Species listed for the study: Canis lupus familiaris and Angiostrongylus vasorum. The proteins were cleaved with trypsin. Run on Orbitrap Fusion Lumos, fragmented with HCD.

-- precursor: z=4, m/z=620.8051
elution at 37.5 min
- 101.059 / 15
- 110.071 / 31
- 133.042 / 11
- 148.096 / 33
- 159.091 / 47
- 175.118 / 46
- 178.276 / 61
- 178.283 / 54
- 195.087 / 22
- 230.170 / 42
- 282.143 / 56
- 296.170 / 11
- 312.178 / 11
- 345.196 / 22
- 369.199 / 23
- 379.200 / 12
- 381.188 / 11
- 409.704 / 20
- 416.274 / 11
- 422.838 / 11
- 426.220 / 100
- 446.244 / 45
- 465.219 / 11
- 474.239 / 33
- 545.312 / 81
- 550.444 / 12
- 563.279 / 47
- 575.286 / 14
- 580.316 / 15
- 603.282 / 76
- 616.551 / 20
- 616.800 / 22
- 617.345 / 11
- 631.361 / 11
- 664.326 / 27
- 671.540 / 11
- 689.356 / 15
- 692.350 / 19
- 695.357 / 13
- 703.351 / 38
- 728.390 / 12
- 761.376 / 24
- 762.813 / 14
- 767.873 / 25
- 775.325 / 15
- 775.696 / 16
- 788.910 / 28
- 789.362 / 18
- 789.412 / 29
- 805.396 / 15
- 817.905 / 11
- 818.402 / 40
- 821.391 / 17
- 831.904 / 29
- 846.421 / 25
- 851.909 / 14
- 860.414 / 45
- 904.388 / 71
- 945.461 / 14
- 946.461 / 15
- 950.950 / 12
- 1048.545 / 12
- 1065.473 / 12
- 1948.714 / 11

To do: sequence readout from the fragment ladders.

Given a precursor m/z of 620.8051 and a charge of 4+, the neutral mass equals 2479.191 Da.

y ladder, read from the C-terminal end, beginning with water plus a proton (19.018):
y1 175.118: +156.100 = R
y3 369.199: +194.081 = a mass that would fit G + H
y4 426.220: +57.021 = G
y5 563.279: +137.059 = H
y6 664.326: +101.047 = T
y7 761.376: +97.050 = P
y8 818.402: +57.026 = G
y9 946.461: +128.059 = Q
Whole peptide (MH+) minus the last y ion: 1533.74 = an open gap

b series, reading in from the N-terminus, initial value a proton (1.007):
b1 345.196: +344.189 = D with the terminal +229.16
b2 474.239: +129.043 = E
b3 603.282: +129.043 = E
b4 789.362: +186.080 = W
b5 904.388: +115.026 = D

From b 904.388, y 946.461 and the neutral mass: 630.36 = an open gap

From these steps alone: (tmt)-DEEWD[gap 630.36]QGPTHG[gap 194.081]R.

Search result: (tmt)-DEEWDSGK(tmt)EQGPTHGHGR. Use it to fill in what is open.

630.36 Da is SGK(tmt)E, whose residues add up to 630.354.
194.081 Da is HG, whose residues add up to 194.080.
The peptide's calculated mass is 2479.188 Da.

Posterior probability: 99%
Peaks accounted for: 426.220 (y4) | 603.282 (b3) | 904.388 (b5) | 282.143 (y5^2) | 563.279 (y5) | 159.091 (imm W) | 175.118 (y1) | 860.414 (b11^2) | 446.244 (a2) | 230.170 (tag ion) | 818.402 (y8) | 703.351 (b8^2) | 474.239 (b2) | 110.071 (imm H) | 789.412 (y13^2 iso1) | 831.904 (b10^2) | 788.910 (y13^2) | 664.326 (y6) | 767.873 (b9^2) | 846.421 (y14^2) | 761.376 (y7) | 369.199 (y3) | 616.800 (precursor-NH3^4 iso1) | 195.087 (HG internal) | 345.196 (b1) | 409.704 (y8^2) | 616.551 (precursor-NH3^4) | 789.362 (b4) | 946.461 (y9) | 575.286 (a3) | 950.950 (b13-NH3^2) | 631.361 (SGK(tmt)E internal) | 617.345 (DSGK(tmt) internal) | 465.219 (y9-NH3^2)